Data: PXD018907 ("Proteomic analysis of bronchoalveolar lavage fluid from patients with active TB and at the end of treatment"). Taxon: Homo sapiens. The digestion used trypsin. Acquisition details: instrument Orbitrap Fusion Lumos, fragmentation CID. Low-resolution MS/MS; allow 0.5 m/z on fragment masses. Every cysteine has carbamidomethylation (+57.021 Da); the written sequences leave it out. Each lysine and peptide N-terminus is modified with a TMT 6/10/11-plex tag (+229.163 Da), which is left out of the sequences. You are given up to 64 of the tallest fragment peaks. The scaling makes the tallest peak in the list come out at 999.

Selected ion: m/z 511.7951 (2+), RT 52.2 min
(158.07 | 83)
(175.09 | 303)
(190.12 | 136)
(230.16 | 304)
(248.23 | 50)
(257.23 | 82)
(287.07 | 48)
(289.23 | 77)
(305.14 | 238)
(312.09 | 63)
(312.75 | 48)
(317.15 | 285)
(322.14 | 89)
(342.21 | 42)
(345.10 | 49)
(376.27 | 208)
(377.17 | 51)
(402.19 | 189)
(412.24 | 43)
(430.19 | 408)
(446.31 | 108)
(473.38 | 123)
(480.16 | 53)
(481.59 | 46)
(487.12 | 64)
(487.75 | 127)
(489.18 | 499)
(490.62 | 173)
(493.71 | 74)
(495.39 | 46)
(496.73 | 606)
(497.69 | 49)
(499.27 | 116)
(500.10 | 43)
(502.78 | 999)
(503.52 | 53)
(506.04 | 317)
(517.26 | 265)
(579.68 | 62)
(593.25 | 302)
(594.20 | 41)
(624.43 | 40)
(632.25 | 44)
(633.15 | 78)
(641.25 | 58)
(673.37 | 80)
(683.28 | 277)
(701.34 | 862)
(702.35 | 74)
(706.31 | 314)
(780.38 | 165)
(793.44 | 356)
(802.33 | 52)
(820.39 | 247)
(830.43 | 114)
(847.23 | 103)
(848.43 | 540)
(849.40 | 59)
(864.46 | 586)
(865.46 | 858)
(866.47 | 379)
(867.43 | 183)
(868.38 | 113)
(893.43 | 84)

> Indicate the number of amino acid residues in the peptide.
The peptide has 7 residues.

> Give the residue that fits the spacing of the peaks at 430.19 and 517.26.
For a gap of 87.07, the match is serine (S), with residue mass 87.03.

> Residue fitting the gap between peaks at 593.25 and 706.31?
The interval measures 113.06 and matches leucine or isoleucine (L/I), residue mass 113.08.

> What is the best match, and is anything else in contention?
SLSPSFR - 95%

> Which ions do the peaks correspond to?
  158.07 y1-NH3
  175.09 y1
  289.23 a1
  305.14 y2-NH3
  317.15 b1
  322.14 y2
  402.19 a2
  412.24 b2-H2O
  430.19 b2
  489.18 a3
  499.27 b3-H2O
  500.10 b3-H2O M+1
  502.78 precursor-H2O(2+)
  506.04 y4
  517.26 b3
  593.25 y5
  594.20 y5 M+1
  673.37 a5
  683.28 b5-H2O
  701.34 b5
  702.35 b5 M+1
  706.31 y6
  820.39 a6
  830.43 b6-H2O
  848.43 b6
  849.40 b6 M+1

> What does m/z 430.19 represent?
The ion b2 accounts for m/z 430.19: the first 2 residues (SL), charge 1+.

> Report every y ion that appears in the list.
y1, y2, y4, y5 and y6.

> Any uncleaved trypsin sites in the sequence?
No, none.

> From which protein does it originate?
Inactive tyrosine-protein kinase PRAG1 (PRAG1, Q86YV5), residues 743 to 749 (other genes whose proteins hold it: 1).